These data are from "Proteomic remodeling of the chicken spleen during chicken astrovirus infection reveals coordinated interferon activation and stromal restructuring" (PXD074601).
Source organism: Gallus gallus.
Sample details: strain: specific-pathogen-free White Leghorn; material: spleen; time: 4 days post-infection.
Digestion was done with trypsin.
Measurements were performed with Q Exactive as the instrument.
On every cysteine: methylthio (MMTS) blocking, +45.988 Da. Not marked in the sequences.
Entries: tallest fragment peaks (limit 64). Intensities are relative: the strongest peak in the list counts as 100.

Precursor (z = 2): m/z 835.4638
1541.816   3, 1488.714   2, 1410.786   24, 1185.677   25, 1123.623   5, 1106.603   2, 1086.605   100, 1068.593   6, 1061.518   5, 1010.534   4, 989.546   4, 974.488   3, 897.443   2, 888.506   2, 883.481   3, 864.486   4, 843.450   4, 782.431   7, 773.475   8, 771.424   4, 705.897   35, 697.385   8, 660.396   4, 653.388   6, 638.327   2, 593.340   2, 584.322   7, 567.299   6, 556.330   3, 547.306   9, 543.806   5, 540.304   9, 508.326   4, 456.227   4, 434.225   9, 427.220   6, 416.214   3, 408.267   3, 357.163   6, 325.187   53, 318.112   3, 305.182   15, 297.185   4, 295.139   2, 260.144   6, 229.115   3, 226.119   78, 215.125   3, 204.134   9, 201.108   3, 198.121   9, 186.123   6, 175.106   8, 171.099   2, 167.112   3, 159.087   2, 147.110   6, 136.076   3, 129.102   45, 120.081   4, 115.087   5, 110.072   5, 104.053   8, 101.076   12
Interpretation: KMPQVPTDLLLETGK (firm)
Modifications: none
Calculated monoisotopic mass: 1668.9120 Da
Bonds covered: 13 of 14
Protein's organism: Gallus gallus
Peak identities: 1086.605 [y10] | 226.119 [internal-PQ] | 325.187 [internal-PQV] | 129.102 [y1-H2O] | 705.897 [y13^2+] | 1185.677 [y11] | 1410.786 [y13] | 305.182 [y3] | 547.306 [y5] | 540.304 [internal-PTDLL] | 434.225 [y4] | 204.134 [y2] | 697.385 [y13-NH3^2+] | 773.475 [y7] | 104.053 [imm M] | 782.431 [b7] | 584.322 [b5] | 186.123 [y2-H2O] | 653.388 [internal-PTDLLL] | 1068.593 [y10-H2O] | 567.299 [b5-NH3] | 260.144 [b2] | 147.110 [y1] | 427.220 [internal-PTDL] | 1123.623 [b10] | 543.806 [y10^2+] | 456.227 [internal-MPQV] | 771.424 [y14^2+] | 989.546 [y9] | 660.396 [y6] | 1010.534 [b9] | 416.214 [y4-H2O] | 556.330 [a5] | 1541.816 [y14] | 1106.603 [b10-NH3] | 593.340 [y11^2+] | 888.506 [y8] | 897.443 [b8]
Probably mixed in: MADPQSIQESQNLSMFLANHNK (3+), giving 318.112 [b3] | 843.450 [y7] | 974.488 [y8] | 1061.518 [y9]